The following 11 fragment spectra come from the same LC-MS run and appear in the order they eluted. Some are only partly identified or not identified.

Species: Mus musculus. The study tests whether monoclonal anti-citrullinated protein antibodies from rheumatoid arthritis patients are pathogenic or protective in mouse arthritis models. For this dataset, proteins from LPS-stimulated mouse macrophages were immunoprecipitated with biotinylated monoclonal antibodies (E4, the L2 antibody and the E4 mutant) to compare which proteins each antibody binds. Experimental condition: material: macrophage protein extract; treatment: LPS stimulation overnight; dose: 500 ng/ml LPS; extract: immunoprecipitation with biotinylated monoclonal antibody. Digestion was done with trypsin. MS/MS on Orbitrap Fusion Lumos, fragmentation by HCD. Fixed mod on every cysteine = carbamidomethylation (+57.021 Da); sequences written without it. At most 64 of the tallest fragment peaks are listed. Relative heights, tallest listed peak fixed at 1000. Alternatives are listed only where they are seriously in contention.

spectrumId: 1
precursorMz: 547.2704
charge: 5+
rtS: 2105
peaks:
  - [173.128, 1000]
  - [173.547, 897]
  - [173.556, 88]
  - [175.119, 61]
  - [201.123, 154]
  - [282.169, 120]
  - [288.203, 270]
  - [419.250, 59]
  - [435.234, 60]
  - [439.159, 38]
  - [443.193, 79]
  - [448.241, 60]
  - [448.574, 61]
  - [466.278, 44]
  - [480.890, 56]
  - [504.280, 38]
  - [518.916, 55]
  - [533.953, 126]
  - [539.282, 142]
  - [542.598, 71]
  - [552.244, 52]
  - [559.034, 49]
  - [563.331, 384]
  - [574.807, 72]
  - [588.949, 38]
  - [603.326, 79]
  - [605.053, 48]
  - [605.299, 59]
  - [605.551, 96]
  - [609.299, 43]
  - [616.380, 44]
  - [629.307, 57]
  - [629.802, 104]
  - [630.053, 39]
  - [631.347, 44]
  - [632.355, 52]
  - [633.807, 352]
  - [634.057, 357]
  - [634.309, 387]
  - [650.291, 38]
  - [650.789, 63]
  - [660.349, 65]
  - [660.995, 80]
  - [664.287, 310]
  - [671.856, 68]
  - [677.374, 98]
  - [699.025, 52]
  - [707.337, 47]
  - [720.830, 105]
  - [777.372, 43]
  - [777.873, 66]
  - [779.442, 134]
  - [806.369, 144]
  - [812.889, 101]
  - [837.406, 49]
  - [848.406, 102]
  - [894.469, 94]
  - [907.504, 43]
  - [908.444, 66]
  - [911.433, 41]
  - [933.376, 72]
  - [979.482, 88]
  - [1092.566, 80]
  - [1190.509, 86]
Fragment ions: 466.278 -> y3 +YRK, 563.331 -> y4 +P, 282.169 -> y4^2, 677.374 -> y5 +N, 837.406 -> y6 +C, 908.444 -> y7 +A, 979.482 -> y8 +A, 1092.566 -> y9 +I, 603.326 -> y10^2 +I, 671.856 -> y11^2 +H, 448.241 -> y11^3, 533.953 -> y14^3 +SGL, 660.995 -> y17^3 +HED, 201.123 -> b2 +TV, 660.349 -> y5-NH3, 173.128 -> a2, 439.159 -> internal DGEH, 448.574 -> y11^3 iso1
Peptide call: TVDGEHLHEDSGLHIIAACNPYRK
Estimated confidence: 99%
Runners-up: n/a

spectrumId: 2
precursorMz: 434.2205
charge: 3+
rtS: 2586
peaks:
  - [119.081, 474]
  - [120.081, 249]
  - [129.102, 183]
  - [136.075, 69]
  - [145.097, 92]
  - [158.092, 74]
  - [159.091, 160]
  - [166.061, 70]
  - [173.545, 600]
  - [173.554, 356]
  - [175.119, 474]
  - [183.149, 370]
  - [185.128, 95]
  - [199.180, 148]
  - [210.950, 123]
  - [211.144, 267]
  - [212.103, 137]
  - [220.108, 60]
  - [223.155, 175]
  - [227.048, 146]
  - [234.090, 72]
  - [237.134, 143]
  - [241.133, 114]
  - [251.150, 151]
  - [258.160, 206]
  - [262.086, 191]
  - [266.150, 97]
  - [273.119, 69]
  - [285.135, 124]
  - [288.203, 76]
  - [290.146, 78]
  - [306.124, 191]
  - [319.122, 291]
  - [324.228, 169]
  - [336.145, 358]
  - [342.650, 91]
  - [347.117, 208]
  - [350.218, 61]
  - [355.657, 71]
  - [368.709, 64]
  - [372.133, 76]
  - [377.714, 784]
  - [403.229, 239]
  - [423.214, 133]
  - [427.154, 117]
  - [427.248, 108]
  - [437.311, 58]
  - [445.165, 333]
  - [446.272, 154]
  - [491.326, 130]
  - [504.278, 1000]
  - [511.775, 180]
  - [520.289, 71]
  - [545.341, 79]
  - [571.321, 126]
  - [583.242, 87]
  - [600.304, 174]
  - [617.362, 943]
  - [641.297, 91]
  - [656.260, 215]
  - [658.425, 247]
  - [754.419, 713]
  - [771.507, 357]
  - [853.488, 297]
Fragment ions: 175.119 -> y1 +R, 290.146 -> y2 +D, 403.229 -> y3 +L, 504.278 -> y4 +T, 617.362 -> y5 +I, 754.419 -> y6 +H, 377.714 -> y6^2, 853.488 -> y7 +V, 427.248 -> y7^2, 520.289 -> y8^2 +W, 600.304 -> y9^2 +C, 262.086 -> b2 +TC, 342.650 -> b5^2 +WVH, 158.092 -> y1-NH3, 273.119 -> y2-NH3, 368.709 -> y6-H2O^2, 511.775 -> y8-NH3^2, 234.090 -> a2, 223.155 -> internal HI-CO, 237.134 -> internal VH, 251.150 -> internal HI, 319.122 -> internal CW-CO, 347.117 -> internal CW, 350.218 -> internal VHI, 423.214 -> internal WVH, 583.242 -> internal CWVH, 159.091 -> W immonium
Peptide call: TCWVHITLDR
Estimated confidence: 99%
Runners-up: n/a

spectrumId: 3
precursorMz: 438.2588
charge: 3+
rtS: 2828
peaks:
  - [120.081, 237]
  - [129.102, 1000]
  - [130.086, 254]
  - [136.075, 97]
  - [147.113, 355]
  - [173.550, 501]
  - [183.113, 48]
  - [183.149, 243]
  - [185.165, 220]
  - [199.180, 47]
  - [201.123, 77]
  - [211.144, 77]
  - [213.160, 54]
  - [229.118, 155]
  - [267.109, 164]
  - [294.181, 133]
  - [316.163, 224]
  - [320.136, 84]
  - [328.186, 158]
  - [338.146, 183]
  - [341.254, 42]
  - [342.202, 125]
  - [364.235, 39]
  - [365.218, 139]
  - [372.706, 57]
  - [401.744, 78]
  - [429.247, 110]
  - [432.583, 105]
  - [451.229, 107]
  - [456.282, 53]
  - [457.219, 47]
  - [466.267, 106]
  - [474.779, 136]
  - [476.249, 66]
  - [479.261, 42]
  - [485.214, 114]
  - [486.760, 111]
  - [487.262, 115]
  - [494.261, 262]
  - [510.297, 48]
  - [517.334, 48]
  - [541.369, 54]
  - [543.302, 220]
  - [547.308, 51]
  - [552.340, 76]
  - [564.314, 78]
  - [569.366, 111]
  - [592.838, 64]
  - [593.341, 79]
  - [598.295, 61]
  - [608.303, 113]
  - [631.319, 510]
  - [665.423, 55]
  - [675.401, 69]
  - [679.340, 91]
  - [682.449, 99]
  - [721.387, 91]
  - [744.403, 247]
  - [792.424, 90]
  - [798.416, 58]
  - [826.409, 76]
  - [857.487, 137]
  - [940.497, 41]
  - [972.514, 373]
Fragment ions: 147.113 -> y1 +K, 294.181 -> y2 +F, 365.218 -> y3 +A, 183.113 -> y3^2, 494.261 -> y4 +E, 631.319 -> y5 +H, 316.163 -> y5^2, 744.403 -> y6 +L, 372.706 -> y6^2, 857.487 -> y7 +L, 429.247 -> y7^2, 972.514 -> y8 +D, 486.760 -> y8^2, 543.302 -> y9^2 +L, 592.838 -> y10^2 +V, 341.254 -> b3 +KVL, 456.282 -> b4 +D, 569.366 -> b5 +L, 682.449 -> b6 +L, 474.779 -> b8^2 +HE, 510.297 -> b9^2 +A, 129.102 -> y1-H2O, 130.086 -> y1-NH3, 476.249 -> y4-H2O, 211.144 -> b2-NH3, 552.340 -> b5-NH3, 665.423 -> b6-NH3, 401.744 -> b7-NH3^2, 466.267 -> b8-NH3^2, 541.369 -> a5, 432.583 -> precursor-NH3^3, 185.165 -> internal VL-CO, 201.123 -> internal LD-CO, 213.160 -> internal VL, 229.118 -> internal LD, 267.109 -> internal HE, 320.136 -> internal HEA-H2O, 328.186 -> internal VLD, 338.146 -> internal HEA, 342.202 -> internal LDL, 364.235 -> internal LLH, 451.229 -> internal LHEA, 479.261 -> internal DLLH, 485.214 -> internal HEAF, 120.081 -> F immonium, 487.262 -> y8^2 iso1, 593.341 -> y10^2 iso1
Peptide call: KVLDLLHEAFK
Estimated confidence: 99%
Runners-up: n/a

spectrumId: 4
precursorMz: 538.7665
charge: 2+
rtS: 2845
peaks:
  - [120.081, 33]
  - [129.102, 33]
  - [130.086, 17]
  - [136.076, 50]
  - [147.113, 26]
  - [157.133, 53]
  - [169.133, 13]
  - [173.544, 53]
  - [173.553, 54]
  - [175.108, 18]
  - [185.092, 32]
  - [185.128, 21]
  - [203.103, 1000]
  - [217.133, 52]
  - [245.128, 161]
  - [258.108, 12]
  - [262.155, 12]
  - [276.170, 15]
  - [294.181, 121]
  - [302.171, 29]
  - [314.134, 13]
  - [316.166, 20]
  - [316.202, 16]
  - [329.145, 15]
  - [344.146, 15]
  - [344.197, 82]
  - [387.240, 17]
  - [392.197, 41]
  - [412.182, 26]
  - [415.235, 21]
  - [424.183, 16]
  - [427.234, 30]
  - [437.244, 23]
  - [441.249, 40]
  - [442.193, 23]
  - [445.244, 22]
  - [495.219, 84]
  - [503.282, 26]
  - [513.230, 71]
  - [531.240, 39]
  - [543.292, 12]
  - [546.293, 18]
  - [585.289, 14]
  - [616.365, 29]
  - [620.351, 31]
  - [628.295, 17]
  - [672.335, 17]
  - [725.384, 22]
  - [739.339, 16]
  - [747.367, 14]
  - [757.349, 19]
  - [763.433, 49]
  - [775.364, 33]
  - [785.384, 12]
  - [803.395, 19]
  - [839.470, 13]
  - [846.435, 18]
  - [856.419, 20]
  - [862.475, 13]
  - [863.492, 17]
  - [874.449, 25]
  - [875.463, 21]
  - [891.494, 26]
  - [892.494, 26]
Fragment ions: 302.171 -> y3 +VPS, 546.293 -> y5 +PF, 203.103 -> b2 +TT, 531.240 -> b6, 628.295 -> b7 +P, 775.364 -> b8 +F, 185.092 -> b2-H2O, 314.134 -> b3-H2O, 442.193 -> b5-H2O, 513.230 -> b6-H2O, 757.349 -> b8-H2O, 856.419 -> b9-H2O, 175.108 -> a2, 747.367 -> a8, 217.133 -> internal PF-CO, 245.128 -> internal PF, 258.108 -> internal EGA, 316.166 -> internal APF, 329.145 -> internal EGAA, 344.197 -> internal PFV, 415.235 -> internal APFV, 441.249 -> internal PFVP, 120.081 -> F immonium
Peptide call: TTEGAAPFVPS
Estimated confidence: 90%
Runners-up: n/a
Apparently also in the isolation window: ALQFLEQVK (2+, m/z 538.31): 147.113 -> y1, 185.128 -> b2, 503.282 -> y4, 616.365 -> y5, 763.433 -> y6, 891.494 -> y7

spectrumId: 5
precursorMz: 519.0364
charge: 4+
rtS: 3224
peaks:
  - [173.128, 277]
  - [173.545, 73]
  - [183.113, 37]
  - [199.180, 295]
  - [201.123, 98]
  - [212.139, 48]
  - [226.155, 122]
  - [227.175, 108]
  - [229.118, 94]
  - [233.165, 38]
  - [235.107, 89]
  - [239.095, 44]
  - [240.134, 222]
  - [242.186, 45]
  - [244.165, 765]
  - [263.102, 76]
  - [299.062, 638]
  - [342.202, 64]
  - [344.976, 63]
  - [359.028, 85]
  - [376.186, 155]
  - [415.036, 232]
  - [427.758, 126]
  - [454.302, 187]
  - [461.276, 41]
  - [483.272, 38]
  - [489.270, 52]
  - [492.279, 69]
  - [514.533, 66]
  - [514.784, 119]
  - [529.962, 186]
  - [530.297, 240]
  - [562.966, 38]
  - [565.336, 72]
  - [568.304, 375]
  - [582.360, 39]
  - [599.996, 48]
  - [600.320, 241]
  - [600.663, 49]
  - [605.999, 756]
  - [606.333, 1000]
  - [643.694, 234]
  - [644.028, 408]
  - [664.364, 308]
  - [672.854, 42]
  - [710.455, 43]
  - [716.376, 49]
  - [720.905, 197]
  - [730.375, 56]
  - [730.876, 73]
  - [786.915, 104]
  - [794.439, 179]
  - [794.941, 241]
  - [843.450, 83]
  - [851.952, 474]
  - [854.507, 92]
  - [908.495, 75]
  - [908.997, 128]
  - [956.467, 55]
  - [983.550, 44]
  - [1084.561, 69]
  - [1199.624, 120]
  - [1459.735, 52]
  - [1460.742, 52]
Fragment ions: 244.165 -> y2 +PK, 454.302 -> y4 +PL, 582.360 -> y5 +Q, 710.455 -> y6 +K, 854.507 -> y8 +GS, 427.758 -> y8^2, 983.550 -> y9 +E, 492.279 -> y9^2, 1199.624 -> y11 +SE, 600.320 -> y11^2, 664.364 -> y12^2 +K, 720.905 -> y13^2 +L, 794.439 -> y14^2 +F, 529.962 -> y14^3, 851.952 -> y15^2 +D, 568.304 -> y15^3, 908.495 -> y16^2 +L, 605.999 -> y16^3, 643.694 -> y17^3 +L, 226.155 -> y2-H2O, 565.336 -> y5-NH3, 483.272 -> y9-H2O^2, 240.134 -> b3-H2O, 514.533 -> precursor-H2O^4, 514.784 -> precursor-NH3^4, 173.128 -> internal SL-CO, 183.113 -> internal SL-H2O, 199.180 -> internal LL-CO, 201.123 -> internal SL, 227.175 -> internal LL, 229.118 -> internal LD, 235.107 -> internal DF-CO, 242.186 -> internal LK, 263.102 -> internal DF, 342.202 -> internal LLD, 376.186 -> internal LDF, 489.270 -> internal LLDF, 530.297 -> y14^3 iso1, 606.333 -> y16^3 iso1, 644.028 -> y17^3 iso1, 794.941 -> y14^2 iso1, 908.997 -> y16^2 iso1
Peptide call: GSLLDFLKSEEGSKQPLPK
Estimated confidence: 99%
Runners-up: n/a

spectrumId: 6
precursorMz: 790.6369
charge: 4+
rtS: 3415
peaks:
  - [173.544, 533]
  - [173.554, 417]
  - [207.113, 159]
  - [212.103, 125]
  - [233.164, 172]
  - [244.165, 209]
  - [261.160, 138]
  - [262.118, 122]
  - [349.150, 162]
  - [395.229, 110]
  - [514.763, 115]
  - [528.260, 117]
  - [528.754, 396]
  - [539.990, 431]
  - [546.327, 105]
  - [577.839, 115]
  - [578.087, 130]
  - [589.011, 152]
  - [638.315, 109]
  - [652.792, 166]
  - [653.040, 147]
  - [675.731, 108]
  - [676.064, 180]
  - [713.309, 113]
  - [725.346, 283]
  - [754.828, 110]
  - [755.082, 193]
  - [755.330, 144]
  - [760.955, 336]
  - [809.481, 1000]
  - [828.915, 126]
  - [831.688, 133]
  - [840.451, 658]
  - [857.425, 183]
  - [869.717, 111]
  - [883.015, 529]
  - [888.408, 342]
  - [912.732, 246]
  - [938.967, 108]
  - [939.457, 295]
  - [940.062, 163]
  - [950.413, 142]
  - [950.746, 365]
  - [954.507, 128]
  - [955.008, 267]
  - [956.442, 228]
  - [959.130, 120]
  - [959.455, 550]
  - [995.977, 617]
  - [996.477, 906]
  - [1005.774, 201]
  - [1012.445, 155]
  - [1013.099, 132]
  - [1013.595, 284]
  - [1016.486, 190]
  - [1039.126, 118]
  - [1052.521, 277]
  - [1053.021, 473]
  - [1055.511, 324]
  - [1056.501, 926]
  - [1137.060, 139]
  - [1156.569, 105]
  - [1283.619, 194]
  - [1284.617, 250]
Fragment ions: 395.229 -> y3 +TFK, 638.315 -> y5 +QD, 725.346 -> y6 +S, 888.408 -> y7 +Y, 959.455 -> y8 +A, 1056.501 -> y9 +P, 528.754 -> y9^2, 1284.617 -> y11 +DI, 828.915 -> y14^2 +PFK, 857.425 -> y15^2 +G, 938.967 -> y16^2 +Y, 996.477 -> y17^2 +D, 1053.021 -> y18^2 +L, 959.130 -> y25^3, 956.442 -> b9, 1055.511 -> b10 +V, 528.260 -> b10^2, 1283.619 -> b12 +LD, 995.977 -> b18^2, 1052.521 -> b19^2 +I, 212.103 -> internal NP
Peptide call: LGNPSRSEDVLDYGPFKDIPAYSQDTFK
Estimated confidence: 99%
Runners-up: n/a

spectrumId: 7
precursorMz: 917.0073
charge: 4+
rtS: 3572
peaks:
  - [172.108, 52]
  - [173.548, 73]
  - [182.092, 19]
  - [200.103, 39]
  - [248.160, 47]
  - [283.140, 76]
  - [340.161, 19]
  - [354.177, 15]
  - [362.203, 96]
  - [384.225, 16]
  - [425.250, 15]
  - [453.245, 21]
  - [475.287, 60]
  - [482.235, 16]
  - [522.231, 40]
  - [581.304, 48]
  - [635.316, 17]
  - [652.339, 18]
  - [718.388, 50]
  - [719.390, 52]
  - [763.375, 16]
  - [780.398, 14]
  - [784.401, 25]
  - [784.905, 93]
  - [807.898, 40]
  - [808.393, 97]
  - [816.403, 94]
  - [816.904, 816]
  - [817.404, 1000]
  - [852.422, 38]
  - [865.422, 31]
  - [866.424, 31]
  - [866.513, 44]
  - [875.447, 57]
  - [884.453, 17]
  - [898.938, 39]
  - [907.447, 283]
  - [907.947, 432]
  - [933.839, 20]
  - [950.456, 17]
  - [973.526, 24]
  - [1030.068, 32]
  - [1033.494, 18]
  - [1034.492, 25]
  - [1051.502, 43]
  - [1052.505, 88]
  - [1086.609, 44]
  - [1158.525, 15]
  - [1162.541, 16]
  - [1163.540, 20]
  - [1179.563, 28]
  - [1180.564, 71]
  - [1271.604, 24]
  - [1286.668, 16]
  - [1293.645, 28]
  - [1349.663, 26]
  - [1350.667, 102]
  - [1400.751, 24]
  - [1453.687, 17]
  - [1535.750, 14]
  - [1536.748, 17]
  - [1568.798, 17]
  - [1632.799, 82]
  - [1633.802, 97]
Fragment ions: 248.160 -> y2 +TK, 973.526 -> y17^2, 1030.068 -> y18^2 +I, 1086.609 -> y19^2 +L, 933.839 -> y25^3, 384.225 -> b7^2, 866.513 -> b8 +V, 425.250 -> b8-NH3^2
Peptide call: APLKPYPVPTSDNILIQEQTQLKGSELEITLTK
Estimated confidence: 60%
Runners-up: n/a

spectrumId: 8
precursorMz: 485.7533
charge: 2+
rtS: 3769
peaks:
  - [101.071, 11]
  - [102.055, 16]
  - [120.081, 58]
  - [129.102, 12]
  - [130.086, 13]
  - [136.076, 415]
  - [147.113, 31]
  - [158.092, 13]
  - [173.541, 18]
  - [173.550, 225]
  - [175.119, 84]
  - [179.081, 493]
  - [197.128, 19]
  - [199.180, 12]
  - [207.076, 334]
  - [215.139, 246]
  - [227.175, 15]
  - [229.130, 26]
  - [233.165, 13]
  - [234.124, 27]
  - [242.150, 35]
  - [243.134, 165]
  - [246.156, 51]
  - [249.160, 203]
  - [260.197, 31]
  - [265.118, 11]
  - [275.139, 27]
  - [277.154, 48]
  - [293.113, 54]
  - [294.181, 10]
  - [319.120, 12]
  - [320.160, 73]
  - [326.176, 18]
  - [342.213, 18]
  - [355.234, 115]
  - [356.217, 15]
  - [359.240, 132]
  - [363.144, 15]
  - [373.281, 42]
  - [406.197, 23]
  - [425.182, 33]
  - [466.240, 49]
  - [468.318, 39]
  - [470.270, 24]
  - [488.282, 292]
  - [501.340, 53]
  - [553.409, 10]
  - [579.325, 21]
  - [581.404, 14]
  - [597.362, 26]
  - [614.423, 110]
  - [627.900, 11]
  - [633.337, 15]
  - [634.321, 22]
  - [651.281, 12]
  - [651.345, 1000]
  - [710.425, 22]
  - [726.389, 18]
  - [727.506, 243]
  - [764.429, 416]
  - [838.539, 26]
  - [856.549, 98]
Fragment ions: 175.119 -> y1 +R, 227.175 -> b2 +LL, 355.234 -> b3 +Q, 158.092 -> y1-NH3, 199.180 -> a2, 101.071 -> Q immonium, 136.076 -> Y immonium
Peptide call: LLQDYYR
Estimated confidence: 90%
Runners-up: n/a
Apparently also in the isolation window: LEILQLLK (2+, m/z 485.32): 147.113 -> y1, 243.134 -> b2, 260.197 -> y2, 356.217 -> b3, 373.281 -> y3, 501.340 -> y4, 597.362 -> b5, 614.423 -> y5, 727.506 -> y6, 856.549 -> y7

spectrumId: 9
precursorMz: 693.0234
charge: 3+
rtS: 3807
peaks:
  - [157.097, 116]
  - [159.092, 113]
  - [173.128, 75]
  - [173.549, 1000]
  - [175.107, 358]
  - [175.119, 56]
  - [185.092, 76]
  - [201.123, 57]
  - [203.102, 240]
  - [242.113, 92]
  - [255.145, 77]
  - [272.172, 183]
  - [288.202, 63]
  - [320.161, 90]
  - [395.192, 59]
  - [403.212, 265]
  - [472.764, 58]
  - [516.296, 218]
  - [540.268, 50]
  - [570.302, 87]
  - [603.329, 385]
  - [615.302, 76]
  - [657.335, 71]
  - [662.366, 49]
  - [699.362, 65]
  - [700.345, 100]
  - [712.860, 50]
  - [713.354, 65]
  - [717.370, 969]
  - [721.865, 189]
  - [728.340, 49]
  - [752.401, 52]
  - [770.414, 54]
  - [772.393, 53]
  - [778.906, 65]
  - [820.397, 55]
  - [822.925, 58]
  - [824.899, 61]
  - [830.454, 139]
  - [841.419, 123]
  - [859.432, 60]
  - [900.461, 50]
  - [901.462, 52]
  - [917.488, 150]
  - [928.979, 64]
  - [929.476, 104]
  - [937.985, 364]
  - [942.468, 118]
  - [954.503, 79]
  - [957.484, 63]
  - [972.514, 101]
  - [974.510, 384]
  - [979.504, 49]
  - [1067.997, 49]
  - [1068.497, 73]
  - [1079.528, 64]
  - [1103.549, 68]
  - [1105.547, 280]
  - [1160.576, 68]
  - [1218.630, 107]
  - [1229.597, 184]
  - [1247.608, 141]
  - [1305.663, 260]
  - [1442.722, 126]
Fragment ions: 175.119 -> y1 +R, 272.172 -> y2 +P, 403.212 -> y3 +M, 516.296 -> y4 +I, 603.329 -> y5 +S, 717.370 -> y6 +N, 830.454 -> y7 +I, 917.488 -> y8 +S, 974.510 -> y9 +G, 1105.547 -> y10 +M, 1218.630 -> y11 +L, 1305.663 -> y12 +S, 1442.722 -> y13 +H, 721.865 -> y13^2, 937.985 -> y17^2, 203.102 -> b2 +TT, 772.393 -> b7, 859.432 -> b8 +S, 972.514 -> b9 +L, 1103.549 -> b10 +M, 1160.576 -> b11 +G, 1247.608 -> b12 +S, 255.145 -> y2-NH3, 699.362 -> y6-H2O, 700.345 -> y6-NH3, 900.461 -> y8-NH3, 957.484 -> y9-NH3, 712.860 -> y13-H2O^2, 713.354 -> y13-NH3^2, 928.979 -> y17-H2O^2, 929.476 -> y17-NH3^2, 979.504 -> y18-H2O^2, 185.092 -> b2-H2O, 242.113 -> b3-H2O, 841.419 -> b8-H2O, 954.503 -> b9-H2O, 1229.597 -> b12-H2O, 615.302 -> b12-H2O^2, 175.107 -> a2, 173.128 -> internal SL-CO, 201.123 -> internal SL, 320.161 -> internal GYV, 901.462 -> y8-NH3 iso1
Peptide call: TTGYVIHSLMGSINSIMPR
Estimated confidence: 99%
Runners-up: n/a

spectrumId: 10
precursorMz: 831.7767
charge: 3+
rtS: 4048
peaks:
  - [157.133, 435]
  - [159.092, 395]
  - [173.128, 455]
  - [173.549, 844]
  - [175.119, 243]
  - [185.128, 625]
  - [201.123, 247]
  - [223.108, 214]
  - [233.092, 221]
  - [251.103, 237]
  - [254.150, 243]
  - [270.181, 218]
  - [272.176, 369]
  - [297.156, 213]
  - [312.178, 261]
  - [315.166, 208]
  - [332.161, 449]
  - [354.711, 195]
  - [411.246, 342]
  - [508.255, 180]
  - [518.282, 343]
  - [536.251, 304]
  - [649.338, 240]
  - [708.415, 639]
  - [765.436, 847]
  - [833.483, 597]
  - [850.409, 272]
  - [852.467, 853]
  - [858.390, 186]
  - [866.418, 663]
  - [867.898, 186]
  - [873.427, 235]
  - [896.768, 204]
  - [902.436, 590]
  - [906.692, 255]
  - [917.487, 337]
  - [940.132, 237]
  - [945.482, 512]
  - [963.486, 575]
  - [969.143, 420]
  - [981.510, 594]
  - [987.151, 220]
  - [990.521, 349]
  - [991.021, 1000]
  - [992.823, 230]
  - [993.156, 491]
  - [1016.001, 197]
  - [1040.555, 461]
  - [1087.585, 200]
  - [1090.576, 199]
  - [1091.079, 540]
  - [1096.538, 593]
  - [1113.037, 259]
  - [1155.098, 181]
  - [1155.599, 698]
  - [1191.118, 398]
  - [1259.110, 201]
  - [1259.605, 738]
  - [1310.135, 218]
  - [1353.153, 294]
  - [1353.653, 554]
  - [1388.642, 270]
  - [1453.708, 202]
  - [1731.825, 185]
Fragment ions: 518.282 -> y4, 1087.585 -> y9, 990.521 -> y16^2, 1090.576 -> y18^2 +TV, 1155.098 -> y19^2 +E, 185.128 -> b2 +LA, 981.510 -> y16-H2O^2, 157.133 -> a2
Peptide call: LAETVFNFQEKVDDLLIIEEK
Estimated confidence: 90%
Runners-up: n/a

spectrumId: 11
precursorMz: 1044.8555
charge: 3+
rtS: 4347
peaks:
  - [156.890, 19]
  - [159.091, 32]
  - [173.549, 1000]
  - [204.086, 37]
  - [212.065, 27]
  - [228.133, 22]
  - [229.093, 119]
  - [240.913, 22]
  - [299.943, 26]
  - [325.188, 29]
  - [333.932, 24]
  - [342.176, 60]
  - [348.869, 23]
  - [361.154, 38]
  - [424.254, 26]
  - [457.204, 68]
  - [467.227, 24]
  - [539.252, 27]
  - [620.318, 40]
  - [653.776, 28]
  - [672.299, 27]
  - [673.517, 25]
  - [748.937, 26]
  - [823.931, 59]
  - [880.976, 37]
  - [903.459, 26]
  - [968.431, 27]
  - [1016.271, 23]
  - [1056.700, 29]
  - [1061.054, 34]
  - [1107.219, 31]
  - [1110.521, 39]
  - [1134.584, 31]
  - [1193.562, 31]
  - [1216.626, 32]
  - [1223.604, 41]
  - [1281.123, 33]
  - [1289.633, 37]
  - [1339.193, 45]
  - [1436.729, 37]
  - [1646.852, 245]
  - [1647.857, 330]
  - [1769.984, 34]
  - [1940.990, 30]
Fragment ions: 620.318 -> y5, 1110.521 -> y9, 1223.604 -> y10 +L, 1436.729 -> y12 +NV, 1646.852 -> y14 +PL, 823.931 -> y14^2, 229.093 -> b2 +NN, 342.176 -> b3 +I, 457.204 -> b4 +D, 212.065 -> b2-NH3, 539.252 -> b5-NH3, 325.188 -> internal PLN, 361.154 -> internal SCL, 424.254 -> internal PLNV, 1647.857 -> y14 iso1
Peptide call: NNIDVFYFSCLIPLNVLFVEDGKMER
Estimated confidence: 90%
Runners-up: n/a